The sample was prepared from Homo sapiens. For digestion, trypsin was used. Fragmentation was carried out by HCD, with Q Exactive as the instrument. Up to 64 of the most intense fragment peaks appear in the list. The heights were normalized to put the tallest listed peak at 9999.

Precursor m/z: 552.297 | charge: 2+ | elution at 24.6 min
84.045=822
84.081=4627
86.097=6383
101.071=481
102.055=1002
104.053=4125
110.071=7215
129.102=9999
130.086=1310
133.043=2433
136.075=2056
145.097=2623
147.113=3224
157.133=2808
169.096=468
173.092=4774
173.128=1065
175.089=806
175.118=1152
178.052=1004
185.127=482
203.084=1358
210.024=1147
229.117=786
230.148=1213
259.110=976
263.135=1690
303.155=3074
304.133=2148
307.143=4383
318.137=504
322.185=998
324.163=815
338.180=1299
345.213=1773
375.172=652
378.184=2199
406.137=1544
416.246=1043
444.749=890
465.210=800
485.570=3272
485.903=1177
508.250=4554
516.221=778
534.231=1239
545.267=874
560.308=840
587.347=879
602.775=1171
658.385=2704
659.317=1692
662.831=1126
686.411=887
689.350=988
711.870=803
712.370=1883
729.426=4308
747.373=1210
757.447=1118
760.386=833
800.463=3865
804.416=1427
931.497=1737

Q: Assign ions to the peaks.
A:
147.113 → y1
345.213 → y3
416.246 → y4
587.347 → y5
658.385 → y6
729.426 → y7
800.463 → y8
931.497 → y9
173.092 → b2
304.133 → b3
375.172 → b4
129.102 → y1-H2O
130.086 → y1-NH3
230.148 → y2-H2O
145.097 → a2
84.081 → immonium K-NH3
104.053 → immonium M

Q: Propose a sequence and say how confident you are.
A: TAMAAAK[Carbamyl]APTK
Reliability: very likely, 90%
Runners-up: none close

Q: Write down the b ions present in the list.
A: b2, b3 and b4.

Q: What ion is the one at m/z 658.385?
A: m/z: 658.385 | Ion: y6 | Description: the last 6 residues (AKAPTK), charge 1+

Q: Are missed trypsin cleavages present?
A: No site was missed.

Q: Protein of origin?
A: Large ribosomal subunit protein eL24 (RPL24, P83731), residues 125 to 135.